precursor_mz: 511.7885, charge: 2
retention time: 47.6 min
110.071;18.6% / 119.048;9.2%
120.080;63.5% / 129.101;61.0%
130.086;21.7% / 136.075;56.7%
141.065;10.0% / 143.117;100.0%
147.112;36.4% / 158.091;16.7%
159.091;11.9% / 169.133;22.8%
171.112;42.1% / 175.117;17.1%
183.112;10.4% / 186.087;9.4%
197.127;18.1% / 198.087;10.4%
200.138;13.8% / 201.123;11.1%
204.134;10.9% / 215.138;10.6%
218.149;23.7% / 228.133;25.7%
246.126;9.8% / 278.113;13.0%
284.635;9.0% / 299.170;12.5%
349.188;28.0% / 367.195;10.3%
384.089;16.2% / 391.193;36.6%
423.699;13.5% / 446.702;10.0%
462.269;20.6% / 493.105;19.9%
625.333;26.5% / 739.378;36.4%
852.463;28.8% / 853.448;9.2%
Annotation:
- y1-18, 129.101
- y1-17, 130.086
- Imm-Y, 136.075
- a2, 143.117
- y1, 147.112
- b2, 171.112
- y2-18, 200.138
- y2-17, 201.123
- y2, 218.149
- int LN, 228.133
- int NY, 278.113
- y3, 349.188
- int LNY, 391.193
- y4, 462.269
- y5, 625.333
- y6, 739.378
- y7, 852.463
Proposed peptides:
- GLLNYLMAK (prob. 0.99)
Formula: C47H79N11O12S
Error: -0.6 ppm
Explained intensity: 62%
Bond coverage: 7 of 8

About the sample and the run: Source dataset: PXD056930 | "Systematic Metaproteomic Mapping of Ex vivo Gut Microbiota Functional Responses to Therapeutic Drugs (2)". Sample details: organism: human gut metagenome; material: feces (ex vivo cultured gut microbiota). The enzyme used for digestion was trypsin. Spectra from Orbitrap Exploris 480, fragmentation method HCD.